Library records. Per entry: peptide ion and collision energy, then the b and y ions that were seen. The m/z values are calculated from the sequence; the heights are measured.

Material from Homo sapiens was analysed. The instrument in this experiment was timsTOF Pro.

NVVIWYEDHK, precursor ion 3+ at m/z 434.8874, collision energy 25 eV
  399.199/638 [y3]
  426.271/124 [b4]
  495.738/905 [y7^2]
  528.241/1000 [y4]
  691.305/1000 [y5]
  877.384/619 [y6]
  990.468/486 [y7]

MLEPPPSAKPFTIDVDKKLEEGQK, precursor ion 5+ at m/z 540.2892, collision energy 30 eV
  245.132/221 [b2]
  332.193/251 [y3]
  374.174/337 [b3]
  471.227/229 [b4]
  480.280/513 [y8^2]
  537.793/386 [y9^2]
  568.280/243 [b5]
  587.327/513 [y10^2]
  590.278/206 [y5]
  644.841/1000 [y11^2]
  703.362/389 [y6]
  831.457/326 [y7]
  873.967/285 [y15^2]
  951.497/195 [b9]
  959.552/169 [y8]
  1048.550/236 [b10]
  1288.674/82 [y11]

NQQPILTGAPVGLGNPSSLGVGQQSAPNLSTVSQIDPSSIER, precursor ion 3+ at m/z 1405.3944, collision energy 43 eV
  581.304/674 [b5]
  688.362/430 [y6]
  694.388/437 [b6]
  795.436/141 [b7]
  803.389/311 [y7]
  907.468/185 [y17^2]
  923.495/230 [b9]
  1044.532/178 [y9]
  1131.564/326 [y10]
  1185.598/1000 [y23^2]

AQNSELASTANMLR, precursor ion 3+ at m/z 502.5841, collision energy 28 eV
  288.203/993 [y2]
  314.146/274 [b3]
  401.178/348 [b4]
  419.243/1000 [y3]
  530.221/511 [b5]
  533.286/889 [y4]
  604.324/948 [y5]
  643.305/533 [b6]
  705.371/400 [y6]
  714.342/370 [b7]
  792.403/978 [y7]
  863.440/622 [y8]
  976.524/548 [y9]

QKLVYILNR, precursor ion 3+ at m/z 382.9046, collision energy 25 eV
  289.162/896 [y2]
  370.245/1000 [b3]
  402.246/562 [y3]
  515.330/396 [y4]
  678.393/688 [y5]
  1018.641/94 [y8]

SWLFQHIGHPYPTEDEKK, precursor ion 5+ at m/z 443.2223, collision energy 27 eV
  275.208/127 [y2]
  404.250/293 [y3]
  423.714/1000 [y7^2]
  505.245/558 [y8^2]
  519.277/431 [y4]
  648.320/282 [y5]
  749.368/486 [y6]
  846.420/365 [y7]
  847.410/370 [b14^2]
  913.447/271 [y15^2]
  1106.536/149 [y9]

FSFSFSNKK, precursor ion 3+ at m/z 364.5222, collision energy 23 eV
  235.108/893 [b2]
  389.251/631 [y3]
  476.283/738 [y4]
  623.351/573 [y5]
  710.383/1000 [y6]

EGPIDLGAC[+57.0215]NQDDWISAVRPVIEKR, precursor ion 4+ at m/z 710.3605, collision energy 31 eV
  397.208/508 [b4]
  512.235/683 [b5]
  577.854/1000 [y10^2]
  727.436/727 [y12^2]
  741.462/273 [y6]
  753.378/126 [b8]
  784.949/465 [y13^2]
  842.462/601 [y14^2]
  913.408/158 [b9]
  963.513/404 [y16^2]
  1027.451/120 [b10]
  1079.047/208 [y18^2]
  1107.558/279 [y19^2]